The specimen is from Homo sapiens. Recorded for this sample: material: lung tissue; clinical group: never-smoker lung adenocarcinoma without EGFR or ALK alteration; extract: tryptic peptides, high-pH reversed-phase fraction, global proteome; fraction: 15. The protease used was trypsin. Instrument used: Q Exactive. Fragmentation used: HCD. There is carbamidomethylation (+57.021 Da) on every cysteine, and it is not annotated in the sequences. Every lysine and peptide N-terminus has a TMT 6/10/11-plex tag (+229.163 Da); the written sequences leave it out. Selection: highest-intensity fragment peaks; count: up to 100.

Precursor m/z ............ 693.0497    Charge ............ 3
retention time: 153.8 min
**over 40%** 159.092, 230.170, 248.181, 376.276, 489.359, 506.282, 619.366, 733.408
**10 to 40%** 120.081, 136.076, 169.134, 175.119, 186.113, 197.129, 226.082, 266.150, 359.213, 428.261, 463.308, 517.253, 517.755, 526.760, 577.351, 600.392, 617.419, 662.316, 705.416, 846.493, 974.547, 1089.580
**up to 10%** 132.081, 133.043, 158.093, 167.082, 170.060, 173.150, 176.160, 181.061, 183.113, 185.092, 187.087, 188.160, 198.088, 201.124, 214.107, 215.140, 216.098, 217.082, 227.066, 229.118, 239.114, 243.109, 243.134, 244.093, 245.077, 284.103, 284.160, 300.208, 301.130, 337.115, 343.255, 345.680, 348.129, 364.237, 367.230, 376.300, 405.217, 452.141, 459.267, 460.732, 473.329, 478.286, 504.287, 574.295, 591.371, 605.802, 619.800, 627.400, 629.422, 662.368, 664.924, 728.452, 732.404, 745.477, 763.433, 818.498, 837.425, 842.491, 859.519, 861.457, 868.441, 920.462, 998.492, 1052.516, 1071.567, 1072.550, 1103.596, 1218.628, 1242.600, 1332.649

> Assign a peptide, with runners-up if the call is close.
EFLNLQDENQQLK [99%]

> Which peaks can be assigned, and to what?
y(1) at 376.276; y(2) at 489.359; y(3) at 617.419; y(4) at 745.477; y(5) at 859.519; y(7) at 1103.596; b(1) at 359.213; b(2) at 506.282; b(3) at 619.366; b(4) at 733.408; b(5) at 846.493; b(6) at 974.547; b(7) at 1089.580; b(8) at 1218.628; y(3)-NH3 at 600.392; y(4)-NH3 at 728.452; y(5)-NH3 at 842.491; b(7)-H2O at 1071.567; b(7)-NH3 at 1072.550; a(2) at 478.286; a(3) at 591.371; a(4) at 705.416; a(5) at 818.498; internal QD-CO at 216.098; internal DE-CO at 217.082; internal DE-H2O at 227.066; internal NQ at 243.109; internal QD at 244.093; internal DE at 245.077; F immonium at 120.081; cleaved tag at 230.170

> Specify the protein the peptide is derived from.
RUN and FYVE domain-containing protein 2 (RUFY2, Q8WXA3), residues 486 to 498.